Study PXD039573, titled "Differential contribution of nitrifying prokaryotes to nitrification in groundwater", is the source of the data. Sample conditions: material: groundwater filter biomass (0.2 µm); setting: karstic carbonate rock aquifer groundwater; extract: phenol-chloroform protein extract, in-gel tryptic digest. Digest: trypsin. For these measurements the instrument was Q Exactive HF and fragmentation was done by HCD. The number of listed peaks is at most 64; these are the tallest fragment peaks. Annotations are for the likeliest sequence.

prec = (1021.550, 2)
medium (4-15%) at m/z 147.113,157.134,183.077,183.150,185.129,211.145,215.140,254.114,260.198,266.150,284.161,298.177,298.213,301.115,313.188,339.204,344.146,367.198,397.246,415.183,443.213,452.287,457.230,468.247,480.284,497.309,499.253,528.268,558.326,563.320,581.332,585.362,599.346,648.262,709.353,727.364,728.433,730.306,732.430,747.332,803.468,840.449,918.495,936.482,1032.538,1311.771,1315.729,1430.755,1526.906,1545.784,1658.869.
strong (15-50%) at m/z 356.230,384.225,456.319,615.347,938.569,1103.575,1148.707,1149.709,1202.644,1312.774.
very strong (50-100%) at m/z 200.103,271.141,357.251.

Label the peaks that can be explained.
271.141 -> b3, 357.251 -> y3, 200.103 -> b2, 384.225 -> b4, 1103.575 -> y10, 1202.644 -> y11, 456.319 -> y4, 356.230 -> a4, 1658.869 -> y15, 1545.784 -> y14, 183.150 -> internal PI-CO, 344.146 -> internal LDD, 211.145 -> internal PI, 147.113 -> y1, 183.077 -> b2-NH3, 1032.538 -> y9, 803.468 -> y7, 313.188 -> internal QAI, 727.364 -> b7, 185.129 -> internal AI, 1430.755 -> y13, 457.230 -> internal ILDD, 732.430 -> y6, 157.134 -> internal AI-CO, 367.198 -> b4-NH3, 585.362 -> y5, 1315.729 -> y12, 298.213 -> internal AIL, 260.198 -> y2, 254.114 -> b3-NH3, 497.309 -> b5, 709.353 -> b7-H2O, 480.284 -> b5-NH3, 840.449 -> b8, 443.213 -> internal DDIV, 301.115 -> internal AND, 918.495 -> y8

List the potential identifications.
{"AQAILDDIVANDAFEVPIK": 0.99}

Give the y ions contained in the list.
y1, y2, y3, y4, y5, y6, y7, y8, y9, y10, y11, y12, y13, y14 and y15.

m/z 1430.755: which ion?
m/z 1430.755 is labelled y13, which refers to the last 13 residues (DIVANDAFEVPIK), charge 1+.

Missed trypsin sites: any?
Zero missed sites.